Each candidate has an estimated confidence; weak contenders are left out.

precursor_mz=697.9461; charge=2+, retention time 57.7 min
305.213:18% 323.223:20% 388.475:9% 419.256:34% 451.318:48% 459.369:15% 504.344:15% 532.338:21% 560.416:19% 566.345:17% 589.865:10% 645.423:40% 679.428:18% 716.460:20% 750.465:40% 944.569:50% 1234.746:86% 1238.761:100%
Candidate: [+304.2071]-NLLALDK[+304.2071] (confidence 0.99)
Mods: a TMTpro tag on the N-terminus and a TMTpro tag on K7
Explained intensity: 55%
Cleavages seen: 6 of 6
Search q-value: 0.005
Taxon: Homo sapiens
Observed mass: 1393.878 Da
Fragment matches:
- 451.318: y_1
- 566.345: y_2
- 679.428: y_3
- 750.465: y_4
- 419.256: b_1
- 532.338: b_2
- 645.423: b_3
- 716.460: b_4
- 944.569: b_6
- 504.344: a_2
- 305.213: intact tag

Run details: Sample source (organism): Homo sapiens. Sample details: run type: fraction series; extract: whole proteome (no phospho-enrichment); tmt channels: vehicle (DMSO) or ALK inhibitor (AL1), monoculture or coculture with fibroblasts, 4 replicates each; fraction: 22. Digestion was done with trypsin. Data acquired on Q Exactive.